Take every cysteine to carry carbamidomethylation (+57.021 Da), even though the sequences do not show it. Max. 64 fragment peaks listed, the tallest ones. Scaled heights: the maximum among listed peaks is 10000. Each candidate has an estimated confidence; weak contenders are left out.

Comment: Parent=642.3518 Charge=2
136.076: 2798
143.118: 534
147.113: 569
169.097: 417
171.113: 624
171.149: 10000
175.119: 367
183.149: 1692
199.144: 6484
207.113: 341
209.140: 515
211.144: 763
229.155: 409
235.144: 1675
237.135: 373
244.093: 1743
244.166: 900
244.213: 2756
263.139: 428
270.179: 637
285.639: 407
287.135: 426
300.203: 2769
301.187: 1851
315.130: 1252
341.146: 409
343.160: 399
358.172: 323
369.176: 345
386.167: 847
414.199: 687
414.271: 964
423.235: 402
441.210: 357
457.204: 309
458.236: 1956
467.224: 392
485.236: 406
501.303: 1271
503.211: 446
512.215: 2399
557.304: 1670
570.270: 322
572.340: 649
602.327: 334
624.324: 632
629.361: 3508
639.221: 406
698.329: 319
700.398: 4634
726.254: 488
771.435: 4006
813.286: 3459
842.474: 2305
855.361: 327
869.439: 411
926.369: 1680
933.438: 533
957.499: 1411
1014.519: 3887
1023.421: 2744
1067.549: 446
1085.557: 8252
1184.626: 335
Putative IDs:
1. VVAGDAAAGASLGPK 99%
Chemical formula: C55H94N16O19
Precursor error: +0.7 ppm
Matched intensity: 60%
Bonds covered: 14 of 14
Organism: Entamoeba histolytica
Order not fixed by the main ion series: none
Peak labels: 143.118 is int. VA-CO, 147.113 is y1, 171.113 is int. VA, 171.149 is a2, 199.144 is b2, 244.093 is int. AGD, 244.166 is y2, 270.179 is b3, 287.135 is int. AGAS, 301.187 is y3, 315.130 is int. AGDA, 343.160 is int. VAGD, 414.271 is y4, 501.303 is y5, 572.340 is y6, 629.361 is y7, 700.398 is y8, 771.435 is y9, 842.474 is y10, 957.499 is y11, 1014.519 is y12, 1067.549 is y13-H2O, 1085.557 is y13, 1184.626 is y14

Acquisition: Sampled organism(s): Entamoeba histolytica HM-1:IMSS. Conditions of this sample: strain: HM-1:IMSS; material: trophozoites; genotype: empty vector (pEhEx-HA mock); treatment: DSP crosslinking; medium: BIS medium; extract: anti-HA co-immunoprecipitation eluate. Proteolysis was carried out with trypsin. Measured on Orbitrap Fusion Lumos.